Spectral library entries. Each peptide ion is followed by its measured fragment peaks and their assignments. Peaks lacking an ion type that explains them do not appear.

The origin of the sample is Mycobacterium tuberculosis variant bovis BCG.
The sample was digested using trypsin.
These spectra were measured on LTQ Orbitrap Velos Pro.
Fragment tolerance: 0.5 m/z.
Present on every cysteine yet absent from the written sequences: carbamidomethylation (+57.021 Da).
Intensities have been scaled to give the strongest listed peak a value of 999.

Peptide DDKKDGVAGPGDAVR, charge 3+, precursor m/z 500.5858
175.1	79	y1
231.0	41	b2
307.7	616	y6²⁺
327.2	94	y7-H2O²⁺ or y3-H2O
331.2	61	a3
336.2	227	y7²⁺
345.2	152	y3
371.9	103	y8²⁺
386.2	999	b12³⁺
434.8	83	b9-H2O²⁺
442.3	27	y4-H2O
443.6	96	b9²⁺
460.3	105	y4
461.4	36	y4 M+1
462.3	557	y14³⁺
483.2	239	b10-H2O²⁺
487.3	62	b4
517.2	287	y5
518.3	68	y5 M+1
571.3	81	y12²⁺
578.3	93	b12²⁺
602.2	81	b5
614.3	465	y6
615.3	140	y6 M+1
635.3	43	y13²⁺
671.3	386	y7
672.3	139	y7 M+1
742.3	206	y8
743.3	67	y8 M+1
758.3	93	b7
759.4	50	b7 M+1
829.4	119	b8
830.4	53	b8 M+1
886.4	132	b9
887.5	43	b9 M+1
Match probability: 99%

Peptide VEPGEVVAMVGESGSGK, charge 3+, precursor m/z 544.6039
229.1	147	b2
348.2	99	y4
383.2	81	b4
426.3	85	y9²⁺
435.2	51	y5
456.8	178	b9²⁺
506.3	649	b10²⁺
512.3	88	b5
534.9	462	b11²⁺
564.2	148	y6
565.3	60	y6 M+1
603.2	65	y7-H2O
611.3	79	b6
621.3	999	y7
622.4	119	y7 M+1
693.5	152	y15-H2O²⁺
702.4	738	y15²⁺
710.3	139	b7
711.4	49	b7 M+1
715.0	86	b15²⁺
720.4	220	y8
721.4	59	y8 M+1
781.4	204	b8
782.5	42	b8 M+1
851.3	89	y9
912.4	320	b9
913.4	62	b9 M+1
Match probability: 99%

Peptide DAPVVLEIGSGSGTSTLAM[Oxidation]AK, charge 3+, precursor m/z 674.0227
383.2	124	b4
436.2	491	y4
437.2	89	y4 M+1
482.3	355	b5
483.3	107	b5 M+1
549.4	310	y5
550.3	78	y5 M+1
595.4	507	b6
596.4	161	b6 M+1
649.0	480	y14²⁺
650.3	298	y6
713.5	657	y15²⁺
724.4	226	b7
737.4	355	y7
738.5	98	y7 M+1
761.1	336	y16-H2O²⁺
770.1	658	y16²⁺
784.1	275	b17-H2O²⁺
810.6	330	y17-H2O²⁺
819.6	355	y17²⁺ or b18-H2O²⁺
837.5	418	b8
838.5	303	y8
894.5	184	b9
895.5	245	y9
908.7	374	y19-H2O²⁺
917.8	999	y19²⁺
981.5	85	b10
Match probability: 90%